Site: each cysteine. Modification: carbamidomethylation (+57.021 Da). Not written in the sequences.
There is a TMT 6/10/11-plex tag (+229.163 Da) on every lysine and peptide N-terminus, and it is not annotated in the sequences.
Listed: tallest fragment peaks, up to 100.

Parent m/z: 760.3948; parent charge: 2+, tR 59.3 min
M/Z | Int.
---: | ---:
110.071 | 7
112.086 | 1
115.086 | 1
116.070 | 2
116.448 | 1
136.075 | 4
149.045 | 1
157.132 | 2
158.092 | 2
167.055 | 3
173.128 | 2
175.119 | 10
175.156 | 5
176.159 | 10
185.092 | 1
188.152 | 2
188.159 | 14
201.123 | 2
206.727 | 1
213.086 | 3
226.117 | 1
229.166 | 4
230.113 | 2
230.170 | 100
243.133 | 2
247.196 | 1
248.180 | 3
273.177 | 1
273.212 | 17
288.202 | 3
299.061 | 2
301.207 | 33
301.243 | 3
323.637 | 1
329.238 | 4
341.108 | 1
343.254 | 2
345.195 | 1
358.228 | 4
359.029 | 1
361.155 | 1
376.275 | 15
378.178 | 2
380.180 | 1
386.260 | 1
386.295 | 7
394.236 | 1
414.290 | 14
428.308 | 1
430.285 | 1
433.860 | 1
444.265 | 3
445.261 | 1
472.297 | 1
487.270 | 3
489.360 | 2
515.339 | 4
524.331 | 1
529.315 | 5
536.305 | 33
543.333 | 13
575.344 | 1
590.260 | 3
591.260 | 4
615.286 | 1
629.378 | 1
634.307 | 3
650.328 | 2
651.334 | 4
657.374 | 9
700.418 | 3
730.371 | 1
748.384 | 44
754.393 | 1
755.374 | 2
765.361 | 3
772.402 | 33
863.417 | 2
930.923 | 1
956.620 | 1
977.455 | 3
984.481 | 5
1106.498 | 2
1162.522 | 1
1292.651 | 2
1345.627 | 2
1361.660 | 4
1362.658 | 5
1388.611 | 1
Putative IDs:
1) ALENDPDCK (near certain, 99%)
PTMs: only the fixed ones | Monoisotopic mass: 1518.7754 Da | Error: -0.2 ppm | Matched intensity: 68% | Bond coverage: 8 of 8 | Protein match: Plastin-1 (PLS1, Q14651) | Protein's organism: Homo sapiens
Interpreted peaks: 376.275 = y1 | 536.305 = y2 | 651.334 = y3 | 748.384 = y4 | 863.417 = y5 | 977.455 = y6 | 1106.498 = y7 | 301.207 = b1 | 414.290 = b2 | 543.333 = b3 | 657.374 = b4 | 772.402 = b5 | 984.481 = b7 | 634.307 = y3-NH3 | 730.371 = y4-H2O | 754.393 = b5-H2O | 755.374 = b5-NH3 | 273.212 = a1 | 386.295 = a2 | 515.339 = a3 | 629.378 = a4 | 185.092 = internal-DP-CO | 213.086 = internal-DP | 243.133 = internal-LE | 230.170 = tag ion

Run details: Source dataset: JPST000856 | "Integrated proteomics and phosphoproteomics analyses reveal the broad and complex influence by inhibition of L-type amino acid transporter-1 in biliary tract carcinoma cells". Sample species: Homo sapiens. Sample details: strain: KKU-213; material: biliary tract cancer cells; extract: whole proteome. enzyme=trypsin. The peptides were measured on Q Exactive.